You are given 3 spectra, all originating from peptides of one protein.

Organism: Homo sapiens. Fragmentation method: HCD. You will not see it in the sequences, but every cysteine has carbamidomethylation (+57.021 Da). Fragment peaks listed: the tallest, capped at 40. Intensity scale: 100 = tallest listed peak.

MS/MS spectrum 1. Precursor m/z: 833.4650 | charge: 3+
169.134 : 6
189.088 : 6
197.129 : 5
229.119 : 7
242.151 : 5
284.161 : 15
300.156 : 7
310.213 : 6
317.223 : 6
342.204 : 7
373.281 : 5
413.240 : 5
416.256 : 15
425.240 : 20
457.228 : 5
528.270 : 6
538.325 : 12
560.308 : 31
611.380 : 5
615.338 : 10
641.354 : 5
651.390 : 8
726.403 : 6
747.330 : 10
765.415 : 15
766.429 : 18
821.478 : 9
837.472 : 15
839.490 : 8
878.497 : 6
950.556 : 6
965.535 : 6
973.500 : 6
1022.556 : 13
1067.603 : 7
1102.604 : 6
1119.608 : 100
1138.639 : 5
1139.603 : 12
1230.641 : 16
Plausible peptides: {"TSLPVLDLIDAIQPGSINYDLLK": "99%"}
Fragment assignments:
  1119.608 y10
  560.308 y10^2
  425.240 PVLD internal
  1230.641 y11-NH3
  284.161 b3-H2O
  765.415 y6
  1022.556 y9
  538.325 PVLDL internal
  615.338 y11-H2O^2
  821.478 b8-H2O
  839.490 b8
  1067.603 b10
  229.119 LD internal
  342.204 LDL internal
  300.156 IDA internal
  726.403 b7
  169.134 PV-CO internal
  965.535 y8
  310.213 LPV internal
  189.088 b2
  878.497 y7
  457.228 DLID internal
  197.129 PV internal
  242.151 IQ internal
  1138.639 b11
  611.380 b6
  373.281 y3
  413.240 LIDA internal

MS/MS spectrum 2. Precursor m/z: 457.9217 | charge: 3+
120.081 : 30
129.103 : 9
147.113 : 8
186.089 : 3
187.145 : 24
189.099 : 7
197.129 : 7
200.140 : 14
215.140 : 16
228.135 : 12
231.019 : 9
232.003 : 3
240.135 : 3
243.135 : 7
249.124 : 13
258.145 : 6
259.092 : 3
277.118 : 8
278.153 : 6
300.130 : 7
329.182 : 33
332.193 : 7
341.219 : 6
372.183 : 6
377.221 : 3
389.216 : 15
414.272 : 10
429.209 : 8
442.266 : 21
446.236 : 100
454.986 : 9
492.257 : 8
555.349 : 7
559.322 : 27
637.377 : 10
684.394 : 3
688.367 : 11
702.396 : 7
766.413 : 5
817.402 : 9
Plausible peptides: {"TLNILEEIGGGQK": "99%"}
Fragment assignments:
  446.236 y5
  329.182 b3
  559.322 y6
  187.145 a2
  442.266 b4
  215.140 b2
  389.216 y4
  200.140 LN-CO internal
  228.135 LN internal
  688.367 y7
  414.272 a4
  129.103 y1-H2O
  817.402 y8
  147.113 y1
  429.209 y5-NH3
  243.135 LE internal
  197.129 b2-H2O
  555.349 b5
  300.130 GGGQ internal
  332.193 y3
  258.145 y2-NH3
  372.183 y4-NH3
  341.219 LNI internal
  684.394 b6
  259.092 EE internal
  186.089 GQ internal

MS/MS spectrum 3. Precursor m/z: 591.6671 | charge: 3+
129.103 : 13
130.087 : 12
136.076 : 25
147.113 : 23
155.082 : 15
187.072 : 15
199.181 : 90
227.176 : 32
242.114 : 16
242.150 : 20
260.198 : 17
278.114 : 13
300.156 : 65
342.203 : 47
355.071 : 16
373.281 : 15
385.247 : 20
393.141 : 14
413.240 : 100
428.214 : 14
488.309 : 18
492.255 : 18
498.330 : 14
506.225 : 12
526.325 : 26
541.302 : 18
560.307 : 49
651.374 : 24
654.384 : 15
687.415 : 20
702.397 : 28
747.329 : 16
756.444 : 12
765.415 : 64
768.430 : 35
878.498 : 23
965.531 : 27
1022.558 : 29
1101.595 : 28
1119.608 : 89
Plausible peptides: {"LIDAIQPGSINYDLLK": "99%"}
Fragment assignments:
  413.240 b4
  199.181 a2
  1119.608 y10
  300.156 IDA internal
  765.415 y6
  560.307 y10^2
  342.203 b3
  227.176 b2
  1022.558 y9
  1101.595 y10-H2O
  965.531 y8
  526.325 b5
  136.076 imm Y
  651.374 y5
  878.498 y7
  147.113 y1
  385.247 a4
  242.150 IQ internal
  488.309 y4
  260.198 y2
  242.114 PGS internal
  187.072 DA internal
  373.281 y3
  654.384 b6
  155.082 PG internal
  393.141 NYD internal
  498.330 a5
  428.214 DAIQ internal
  278.114 NY internal
  129.103 y1-H2O
  506.225 INYD internal
  130.087 y1-NH3

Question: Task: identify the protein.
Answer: Plastin-2 (LCP1, P13796).

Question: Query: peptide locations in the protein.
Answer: TLNILEEIGGGQK (503-515), TSLPVLDLIDAIQPGSINYDLLK (548-570), LIDAIQPGSINYDLLK (555-570).

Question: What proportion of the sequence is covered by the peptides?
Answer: 6% of the sequence (36 out of 627 residues).